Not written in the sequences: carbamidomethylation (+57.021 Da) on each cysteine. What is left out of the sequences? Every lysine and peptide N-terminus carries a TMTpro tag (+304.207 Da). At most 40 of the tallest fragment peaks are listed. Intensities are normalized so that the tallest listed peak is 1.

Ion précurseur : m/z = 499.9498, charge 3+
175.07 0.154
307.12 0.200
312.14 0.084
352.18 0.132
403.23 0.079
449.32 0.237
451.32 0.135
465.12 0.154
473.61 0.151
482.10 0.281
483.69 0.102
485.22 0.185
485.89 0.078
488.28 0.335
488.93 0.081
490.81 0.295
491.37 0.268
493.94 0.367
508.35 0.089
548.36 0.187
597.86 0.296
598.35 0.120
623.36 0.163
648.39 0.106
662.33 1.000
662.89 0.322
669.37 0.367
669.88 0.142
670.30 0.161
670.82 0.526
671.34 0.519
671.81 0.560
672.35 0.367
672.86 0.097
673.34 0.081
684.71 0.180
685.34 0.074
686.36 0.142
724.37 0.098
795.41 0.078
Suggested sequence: RLEATGYVER 99%
Calculated mass: 1496.8272 Da
Share of listed intensity explained: 32%
Cleavages seen: 6 of 9
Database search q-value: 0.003
Protein: Organic hydroperoxide resistance transcriptional regulator (KY5_6068, A0A291QHU8)
Organism: Streptomyces formicae
Measured neutral mass: 1496.828 Da
Explained peaks:
175.07 0.154 y1
307.12 0.200 n/a
312.14 0.084 y5^2
352.18 0.132 b3^2
403.23 0.079 y3
449.32 0.237 n/a
451.32 0.135 n/a
465.12 0.154 n/a
473.61 0.151 n/a
482.10 0.281 n/a
483.69 0.102 n/a
485.22 0.185 n/a
485.89 0.078 n/a
488.28 0.335 n/a
488.93 0.081 n/a
490.81 0.295 n/a
491.37 0.268 n/a
493.94 0.367 precursor-18^3
508.35 0.089 n/a
548.36 0.187 b7^2 or y4-18
597.86 0.296 b8^2
598.35 0.120 n/a
623.36 0.163 y5
648.39 0.106 n/a
662.33 1.000 b9^2
662.89 0.322 n/a
669.37 0.367 n/a
669.88 0.142 n/a
670.30 0.161 n/a
670.82 0.526 n/a
671.34 0.519 n/a
671.81 0.560 n/a
672.35 0.367 n/a
672.86 0.097 n/a
673.34 0.081 n/a
684.71 0.180 n/a
685.34 0.074 b3-18
686.36 0.142 b3-17
724.37 0.098 y6
795.41 0.078 y7

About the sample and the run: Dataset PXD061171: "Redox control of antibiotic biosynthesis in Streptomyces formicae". Taxon: Streptomyces formicae. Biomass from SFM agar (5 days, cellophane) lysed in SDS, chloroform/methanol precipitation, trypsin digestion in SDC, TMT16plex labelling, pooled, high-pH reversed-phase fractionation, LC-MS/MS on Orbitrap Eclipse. Sample details: material: whole-cell biomass; medium: SFM agar; time: 5 days growth. The protease used was trypsin. Instrument used: Orbitrap Eclipse. Fragmentation used: CID. The fragment scans are low resolution (about ±0.5 m/z).